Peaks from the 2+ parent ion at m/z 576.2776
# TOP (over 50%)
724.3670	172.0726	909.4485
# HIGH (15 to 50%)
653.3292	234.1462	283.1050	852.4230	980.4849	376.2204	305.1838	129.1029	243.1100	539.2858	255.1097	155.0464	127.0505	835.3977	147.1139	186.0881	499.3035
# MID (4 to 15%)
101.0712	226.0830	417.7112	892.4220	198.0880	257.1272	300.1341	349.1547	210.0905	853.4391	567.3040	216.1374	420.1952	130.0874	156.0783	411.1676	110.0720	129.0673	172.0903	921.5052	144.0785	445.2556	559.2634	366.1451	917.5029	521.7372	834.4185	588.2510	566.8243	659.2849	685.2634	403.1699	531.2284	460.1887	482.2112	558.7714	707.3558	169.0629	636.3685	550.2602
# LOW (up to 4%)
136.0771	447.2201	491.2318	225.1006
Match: GNAGQANYAASK
Chance of being right: 99%
Theoretical neutral mass: 1150.5367 Da
Share of listed intensity explained: 78%
Bonds covered: 10 of 11
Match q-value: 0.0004
Stretches of unproven order: G1-N2
Peak labels: 101.0712 -> imm Q; 129.0673 -> int AG; 129.1029 -> y1-H2O+; 130.0874 -> y1-NH3+; 136.0771 -> imm Y; 144.0785 -> a2+; 147.1139 -> y1+; 155.0464 -> b2-NH3+; 172.0726 -> b2+; 186.0881 -> int NA; 216.1374 -> y2-H2O+; 225.1006 -> b3-H2O+; 226.0830 -> b3-NH3+; 234.1462 -> y2+; 243.1100 -> b3+; 257.1272 -> int AGQ; 283.1050 -> b4-NH3+; 300.1341 -> b4+; 305.1838 -> y3+; 349.1547 -> int ANY; 376.2204 -> y4+; 411.1676 -> b5-NH3+; 417.7112 -> y8-H2O++; 539.2858 -> y5+; 653.3292 -> y6+; 724.3670 -> y7+; 834.4185 -> y8-H2O+; 835.3977 -> y8-NH3+; 852.4230 -> y8+; 892.4220 -> y9-NH3+; 909.4485 -> y9+; 980.4849 -> y10+

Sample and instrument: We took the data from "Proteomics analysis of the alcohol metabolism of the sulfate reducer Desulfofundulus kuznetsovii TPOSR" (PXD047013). Sample species: Desulfofundulus sp. TPOSR. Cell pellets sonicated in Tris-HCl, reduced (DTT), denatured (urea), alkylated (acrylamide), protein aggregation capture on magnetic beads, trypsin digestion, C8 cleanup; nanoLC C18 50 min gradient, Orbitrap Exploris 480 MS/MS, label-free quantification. Conditions of this sample: strain: TPOSR (DSM 110707); genome: GCF_011393055.1; material: cells; time: mid-exponential phase. For digestion, trypsin was used. How were the spectra acquired? On Orbitrap Exploris 480, using HCD.